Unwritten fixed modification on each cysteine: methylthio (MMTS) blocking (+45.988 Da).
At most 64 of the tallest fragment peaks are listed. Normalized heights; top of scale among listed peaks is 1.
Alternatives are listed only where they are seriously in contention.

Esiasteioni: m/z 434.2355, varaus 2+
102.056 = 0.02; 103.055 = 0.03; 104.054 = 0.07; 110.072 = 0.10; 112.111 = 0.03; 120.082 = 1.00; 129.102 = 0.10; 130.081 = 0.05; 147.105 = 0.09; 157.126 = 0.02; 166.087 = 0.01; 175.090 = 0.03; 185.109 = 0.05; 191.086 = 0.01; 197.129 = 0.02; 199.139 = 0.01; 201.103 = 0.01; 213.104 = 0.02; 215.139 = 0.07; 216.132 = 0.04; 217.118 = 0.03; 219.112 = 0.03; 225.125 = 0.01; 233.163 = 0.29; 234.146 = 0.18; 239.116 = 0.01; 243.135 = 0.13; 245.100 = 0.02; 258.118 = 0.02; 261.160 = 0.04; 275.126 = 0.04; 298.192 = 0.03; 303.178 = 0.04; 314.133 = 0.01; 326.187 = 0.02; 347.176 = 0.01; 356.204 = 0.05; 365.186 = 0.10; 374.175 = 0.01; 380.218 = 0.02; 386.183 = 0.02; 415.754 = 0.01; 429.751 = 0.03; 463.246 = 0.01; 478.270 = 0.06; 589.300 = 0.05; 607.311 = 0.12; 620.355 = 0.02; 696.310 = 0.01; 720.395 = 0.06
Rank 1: FLELMSK 99%
Molecular formula: C40H66N8O11S
Monoisotopic mass: 866.4572 Da
Precursor mass error: -0.8 ppm
Intensity explained: 73%
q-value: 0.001
Order taken from the database: S6-K7
Peak identities:
102.056 = 0.02 = immonium E; 103.055 = 0.03 = ?; 104.054 = 0.07 = immonium M; 110.072 = 0.10 = ?; 112.111 = 0.03 = ?; 120.082 = 1.00 = immonium F; 129.102 = 0.10 = y1-H2O; 130.081 = 0.05 = ?; 147.105 = 0.09 = ?; 157.126 = 0.02 = ?; 166.087 = 0.01 = ?; 175.090 = 0.03 = ?; 185.109 = 0.05 = ?; 191.086 = 0.01 = ?; 197.129 = 0.02 = ?; 199.139 = 0.01 = ?; 201.103 = 0.01 = ?; 213.104 = 0.02 = ?; 215.139 = 0.07 = int. LE-CO; 216.132 = 0.04 = y2-H2O; 217.118 = 0.03 = y2-NH3; 219.112 = 0.03 = ?; 225.125 = 0.01 = int. LE-H2O; 233.163 = 0.29 = a2; 234.146 = 0.18 = y2; 239.116 = 0.01 = ?; 243.135 = 0.13 = int. LE; 245.100 = 0.02 = ?; 258.118 = 0.02 = ?; 261.160 = 0.04 = b2; 275.126 = 0.04 = ?; 298.192 = 0.03 = ?; 303.178 = 0.04 = ?; 314.133 = 0.01 = ?; 326.187 = 0.02 = ?; 347.176 = 0.01 = y3-H2O; 356.204 = 0.05 = ?; 365.186 = 0.10 = y3; 374.175 = 0.01 = int. ELM; 380.218 = 0.02 = ?; 386.183 = 0.02 = ?; 415.754 = 0.01 = ?; 429.751 = 0.03 = ?; 463.246 = 0.01 = ?; 478.270 = 0.06 = y4; 589.300 = 0.05 = y5-H2O; 607.311 = 0.12 = y5; 620.355 = 0.02 = ?; 696.310 = 0.01 = ?; 720.395 = 0.06 = y6

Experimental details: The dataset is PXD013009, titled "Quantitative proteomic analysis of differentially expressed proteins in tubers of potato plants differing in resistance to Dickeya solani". The sample was prepared from Solanum tuberosum. Experimental condition: material: tuber tissue. Digestion protease: trypsin. Run on Q Exactive.